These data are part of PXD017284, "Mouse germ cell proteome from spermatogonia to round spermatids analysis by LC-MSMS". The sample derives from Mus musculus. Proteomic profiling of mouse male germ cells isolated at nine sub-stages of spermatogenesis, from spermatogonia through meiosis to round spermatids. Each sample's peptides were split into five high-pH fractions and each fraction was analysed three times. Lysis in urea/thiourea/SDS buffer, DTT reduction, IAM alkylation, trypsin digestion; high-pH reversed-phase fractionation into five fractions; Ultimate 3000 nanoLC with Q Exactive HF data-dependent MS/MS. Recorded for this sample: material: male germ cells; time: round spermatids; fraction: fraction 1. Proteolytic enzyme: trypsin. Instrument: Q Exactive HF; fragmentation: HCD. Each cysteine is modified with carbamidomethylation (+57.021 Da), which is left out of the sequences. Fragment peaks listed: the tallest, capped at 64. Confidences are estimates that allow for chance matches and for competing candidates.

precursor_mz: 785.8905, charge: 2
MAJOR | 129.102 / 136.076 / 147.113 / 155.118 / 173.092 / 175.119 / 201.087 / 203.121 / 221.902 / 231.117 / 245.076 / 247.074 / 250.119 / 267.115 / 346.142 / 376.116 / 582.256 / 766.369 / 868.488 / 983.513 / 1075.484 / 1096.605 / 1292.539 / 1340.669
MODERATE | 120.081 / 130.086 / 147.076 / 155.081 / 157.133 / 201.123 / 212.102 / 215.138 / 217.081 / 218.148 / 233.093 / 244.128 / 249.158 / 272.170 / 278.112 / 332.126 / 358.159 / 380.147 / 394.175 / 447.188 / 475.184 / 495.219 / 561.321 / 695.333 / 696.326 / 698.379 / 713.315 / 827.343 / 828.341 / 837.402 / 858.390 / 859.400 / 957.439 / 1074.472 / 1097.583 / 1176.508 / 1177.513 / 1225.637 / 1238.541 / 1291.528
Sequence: VMDELN[Deamidated]GLHTELAK
Estimated confidence: 99%
Other contenders: none
PTMs: deamidation on N6
Elemental formula: C67H111N17O24S
Theoretical neutral mass: 1569.7709 Da
Precursor error: -2.8 ppm
Share of listed intensity explained: 39%
Bonds covered: 9 of 13
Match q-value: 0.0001
Source protein: DCC-interacting protein 13-beta (Appl2, Q8K3G9)
Protein positions: 92-105
Species: Mus musculus
Measured neutral mass: 1569.766 Da
Assignments: 203.121 is a2, 983.513 is y9, 129.102 is y1-H2O, 346.142 is b3, 147.113 is y1, 376.116 is internal-MDE, 1340.669 is y12, 1096.605 is y10, 868.488 is y8, 231.117 is b2, 561.321 is y5, 130.086 is y1-NH3, 475.184 is b4, 218.148 is y2, 698.379 is y6, 358.159 is internal-DEL, 201.123 is y2-NH3, 447.188 is a4, 1225.637 is y11